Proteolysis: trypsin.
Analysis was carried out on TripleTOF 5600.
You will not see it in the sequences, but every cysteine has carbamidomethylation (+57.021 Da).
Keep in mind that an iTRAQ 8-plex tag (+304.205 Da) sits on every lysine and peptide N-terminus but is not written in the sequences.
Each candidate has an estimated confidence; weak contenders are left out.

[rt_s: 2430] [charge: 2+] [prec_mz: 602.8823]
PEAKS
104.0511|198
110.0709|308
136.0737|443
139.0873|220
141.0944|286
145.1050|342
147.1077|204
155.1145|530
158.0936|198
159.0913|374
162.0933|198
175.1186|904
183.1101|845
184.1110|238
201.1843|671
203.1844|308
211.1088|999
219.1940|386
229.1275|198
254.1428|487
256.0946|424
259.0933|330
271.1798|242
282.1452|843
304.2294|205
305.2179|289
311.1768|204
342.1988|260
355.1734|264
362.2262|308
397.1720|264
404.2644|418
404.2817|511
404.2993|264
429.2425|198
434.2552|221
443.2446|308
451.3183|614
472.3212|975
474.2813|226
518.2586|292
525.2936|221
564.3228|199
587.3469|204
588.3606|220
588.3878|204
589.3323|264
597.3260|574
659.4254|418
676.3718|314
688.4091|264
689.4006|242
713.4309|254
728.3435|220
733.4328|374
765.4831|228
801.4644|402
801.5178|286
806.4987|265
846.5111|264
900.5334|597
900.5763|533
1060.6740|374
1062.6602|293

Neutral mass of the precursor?
Evaluating 2 × (m/z − 1.00728) gives 1203.750 Da.

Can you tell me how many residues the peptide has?
Length: 8 residues.

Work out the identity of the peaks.
* 158.0936 = y1-17
* 175.1186 = y1
* 229.1275 = y2-17
* 404.2817 = b1
* 472.3212 = y4
* 587.3469 = y5
* 688.4091 = y6
* 733.4328 = b4
* 801.4644 = y7
* 846.5111 = b5

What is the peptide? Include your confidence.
{"VITDLLAR": 0.99}

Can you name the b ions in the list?
b1, b4 and b5.

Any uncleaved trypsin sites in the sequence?
Missed cleavages: none.